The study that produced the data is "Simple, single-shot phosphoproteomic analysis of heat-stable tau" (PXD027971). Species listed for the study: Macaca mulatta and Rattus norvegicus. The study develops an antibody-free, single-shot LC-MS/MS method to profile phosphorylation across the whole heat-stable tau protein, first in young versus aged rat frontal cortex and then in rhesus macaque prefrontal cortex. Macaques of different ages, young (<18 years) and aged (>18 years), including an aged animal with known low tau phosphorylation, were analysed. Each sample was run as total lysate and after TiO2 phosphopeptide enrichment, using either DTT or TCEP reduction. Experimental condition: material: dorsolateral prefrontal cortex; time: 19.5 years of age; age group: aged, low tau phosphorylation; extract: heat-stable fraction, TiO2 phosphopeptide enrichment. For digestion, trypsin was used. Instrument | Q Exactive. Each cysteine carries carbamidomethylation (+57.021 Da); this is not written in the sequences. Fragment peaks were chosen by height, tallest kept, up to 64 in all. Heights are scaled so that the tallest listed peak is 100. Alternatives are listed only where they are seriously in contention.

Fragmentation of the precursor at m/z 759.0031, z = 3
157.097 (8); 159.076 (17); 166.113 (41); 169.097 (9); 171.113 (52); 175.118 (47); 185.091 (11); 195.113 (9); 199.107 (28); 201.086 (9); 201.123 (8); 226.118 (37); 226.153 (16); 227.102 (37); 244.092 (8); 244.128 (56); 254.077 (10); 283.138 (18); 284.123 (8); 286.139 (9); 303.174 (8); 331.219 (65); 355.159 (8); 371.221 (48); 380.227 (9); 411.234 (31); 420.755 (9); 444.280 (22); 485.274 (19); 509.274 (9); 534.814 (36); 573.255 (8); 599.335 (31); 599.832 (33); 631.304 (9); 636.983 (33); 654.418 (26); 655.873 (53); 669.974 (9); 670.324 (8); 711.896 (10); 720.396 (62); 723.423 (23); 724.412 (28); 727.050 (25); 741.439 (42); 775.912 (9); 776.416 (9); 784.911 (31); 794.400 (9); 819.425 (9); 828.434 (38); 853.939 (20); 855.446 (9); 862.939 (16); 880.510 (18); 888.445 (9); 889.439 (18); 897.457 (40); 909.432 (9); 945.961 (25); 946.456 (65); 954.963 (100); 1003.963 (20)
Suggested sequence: AVDS[Phospho]S[Phospho]SEEIEVEVPVVDRR (0.75); or AVDS[Phospho]SS[Phospho]EEIEVEVPVVDRR (0.20)
The peaks do not settle the modification site.
Precursor neutral mass: 2273.987 Da
Fragment matches, taking the likeliest candidate:
- 166.113: y2^2
- 171.113: b2
- 175.118: y1
- 286.139: b3
- 331.219: y2
- 355.159: b4-H3PO4
- 371.221: y6^2
- 420.755: y7^2
- 485.274: y8^2
- 534.814: y9^2
- 599.335: y10^2
- 599.832: y10^2+i
- 655.873: y11^2
- 720.396: y12^2
- 723.423: y6-H2O
- 724.412: y6-NH3
- 741.439: y6
- 775.912: y13-H2O^2
- 776.416: y13-H2O^2+i
- 784.911: y13^2
- 819.425: y14-H2O^2
- 828.434: y14^2
- 862.939: y15-H3PO4^2
- 1003.963: y17-H3PO4^2